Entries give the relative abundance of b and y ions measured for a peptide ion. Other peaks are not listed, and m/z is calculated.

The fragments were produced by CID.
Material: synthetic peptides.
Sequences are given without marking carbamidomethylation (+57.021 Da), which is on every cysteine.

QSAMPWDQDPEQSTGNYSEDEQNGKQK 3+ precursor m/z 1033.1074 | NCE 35
416.220	2 "y7++"
418.175	3 "b4"
574.331	1 "y5"
581.770	2 "y10++"
663.302	2 "y11++"
702.389	1 "y6"
748.834	4 "y13++"
799.358	6 "y14++"
816.334	2 "b7"
831.432	3 "y7"
842.874	7 "y15++"
906.903	3 "y16++"
946.459	2 "y8"
971.425	1 "y17++"
1019.951	35 "y18++"
1059.420	3 "b9"
1077.464	10 "y19++"
1141.494	13 "y20++"
1162.533	2 "y10"
1199.007	15 "y21++"
1292.047	5 "y22++"
1340.573	100 "y23++"
1406.094	8 "y24++"
1441.612	7 "y25++"
1476.105	1 "b26++"

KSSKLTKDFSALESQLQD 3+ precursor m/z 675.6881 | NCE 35
262.103	6 "y2"
375.187	3 "y3"
444.761	3 "b8++"
503.246	1 "y4"
518.295	3 "b9++"
561.811	3 "b10++"
590.278	6 "y5"
597.330	4 "b11++"
645.393	4 "b6"
653.872	11 "b12++"
718.393	24 "b13++"
719.321	10 "y6"
741.360	3 "y13++"
761.909	7 "b14++"
773.488	3 "b7"
797.902	1 "y14++"
825.938	85 "b15++"
832.405	3 "y7"
861.949	1 "y15++"
882.481	100 "b16++"
903.442	1 "y8"
905.465	6 "y16++"
946.510	22 "b17++"
948.981	1 "y17++"

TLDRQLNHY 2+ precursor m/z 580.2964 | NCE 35
319.140	26 "y2"
415.717	33 "y6++"
433.183	15 "y3"
473.230	7 "y7++"
486.267	7 "b4"
489.759	100 "b8++"
529.773	7 "y8++"
614.326	7 "b5"
727.410	33 "b6"
841.453	93 "b7"
945.454	7 "y7"
978.512	7 "b8"

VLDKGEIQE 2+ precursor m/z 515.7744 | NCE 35
148.060	10 "y1"
213.160	36 "b2"
276.119	25 "y2"
328.187	7 "b3"
378.219	7 "b7++"
389.203	17 "y3"
409.698	2 "y7++"
442.248	89 "b8++"
456.282	10 "b4"
466.240	7 "y8++"
575.267	8 "y5"
642.346	26 "b6"
703.362	7 "y6"
755.430	78 "b7"
818.389	100 "y7"
883.488	88 "b8"
931.473	8 "y8"

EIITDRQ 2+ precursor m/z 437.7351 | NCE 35
147.076	13 "y1"
243.134	10 "b2"
303.178	15 "y2"
316.672	46 "y5++"
356.218	10 "b3"
364.701	8 "b6++"
373.214	10 "y6++"
418.204	49 "y3"
519.252	100 "y4"
632.336	31 "y5"
728.394	13 "b6"
745.420	3 "y6"

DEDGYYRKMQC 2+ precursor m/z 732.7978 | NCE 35
245.077	4 "b2"
307.107	3 "y2"
360.104	2 "b3"
417.125	5 "b4"
438.148	3 "y3"
443.207	2 "y6++"
524.739	3 "y7++"
553.250	100 "y8++"
566.242	6 "y4"
579.748	2 "b9++"
580.189	3 "b5"
610.763	36 "y9++"
643.777	11 "b10++"
675.284	40 "y10++"
722.344	8 "y5"
885.407	24 "y6"
899.353	9 "b7"
1027.448	14 "b8"
1048.470	4 "y7"
1105.492	6 "y8"
1158.488	12 "b9"
1220.519	5 "y9"
1286.547	6 "b10"

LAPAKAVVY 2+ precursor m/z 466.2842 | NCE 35
182.081	2 "y1"
185.128	4 "b2"
281.150	1 "y2"
374.224	100 "y7++"
651.419	2 "b7"
747.440	14 "y7"
750.487	4 "b8"

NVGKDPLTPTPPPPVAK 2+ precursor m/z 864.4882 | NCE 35
271.140	2 "b3"
399.235	5 "b4"
414.271	3 "y4"
452.269	2 "y9++"
502.792	1 "y10++"
511.324	9 "y5"
512.277	3 "b10++"
514.262	39 "b5"
559.334	3 "y11++"
560.803	2 "b11++"
607.861	2 "y12++"
608.377	7 "y6"
609.330	2 "b12++"
611.315	2 "b6"
657.856	4 "b13++"
665.374	2 "y13++"
705.429	49 "y7"
706.383	15 "b14++"
724.399	10 "b7"
729.422	8 "y14++"
755.917	3 "b15++"
757.932	40 "y15++"
791.435	8 "b16++"
806.477	4 "y8"
807.467	18 "y16++"
825.446	39 "b8"
903.530	60 "y9"
922.499	1 "b9"
1004.578	27 "y10"
1023.547	20 "b10"
1117.662	5 "y11"
1120.600	2 "b11"
1214.714	100 "y12"
1217.652	4 "b12"
1329.741	37 "y13"
1457.836	2 "y14"
1510.826	1 "b15"
1514.858	4 "y15"
1581.864	4 "b16"

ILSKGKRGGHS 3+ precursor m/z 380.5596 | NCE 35
227.175	6 "b2"
300.130	2 "y3"
314.207	2 "b3"
321.178	1 "y6++"
349.688	4 "y7++"
413.736	5 "y8++"
449.285	2 "b9++"
457.252	100 "y9++"
513.794	37 "y10++"
517.815	13 "b10++"
698.369	1 "y7"

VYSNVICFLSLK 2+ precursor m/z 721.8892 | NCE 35
260.197	3 "y2"
263.139	8 "b2"
347.229	26 "y3"
350.171	4 "b3"
460.313	8 "y4"
464.214	7 "b4"
547.307	2 "y9++"
563.282	39 "b5"
590.823	8 "y10++"
607.381	10 "y5"
672.355	9 "y11++"
676.366	15 "b6"
767.412	41 "y6"
836.397	3 "b7"
880.496	100 "y7"
979.565	11 "y8"
983.466	4 "b8"
1093.607	12 "y9"
1096.550	23 "b9"
1180.639	55 "y10"
1183.582	6 "b10"
1296.666	5 "b11"

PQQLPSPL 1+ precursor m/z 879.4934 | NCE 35
316.187	1 "y3"
354.177	38 "b3"
413.239	17 "y4"
467.261	100 "b4"
526.324	13 "y5"
564.314	8 "b5"
651.346	37 "b6"
654.382	7 "y6"
748.399	10 "b7"
782.441	2 "y7"

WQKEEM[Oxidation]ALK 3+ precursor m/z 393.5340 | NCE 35
130.602	20 "y2++"
147.113	20 "y1"
315.145	20 "b2"
331.234	30 "y3"
351.166	10 "b5++"
424.684	10 "b6++"
432.728	100 "y7++"
460.203	10 "b7++"
478.269	20 "y4"
496.758	80 "y8++"
516.745	10 "b8++"
736.355	40 "y6"

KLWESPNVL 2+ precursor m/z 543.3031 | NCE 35
231.170	2 "y2"
242.186	3 "b2"
428.266	17 "b3"
442.266	12 "y4"
477.756	100 "b8++"
529.298	10 "y5"
557.308	17 "b4"
644.340	13 "b5"
658.341	3 "y6"
844.420	3 "y7"
855.436	33 "b7"
954.504	26 "b8"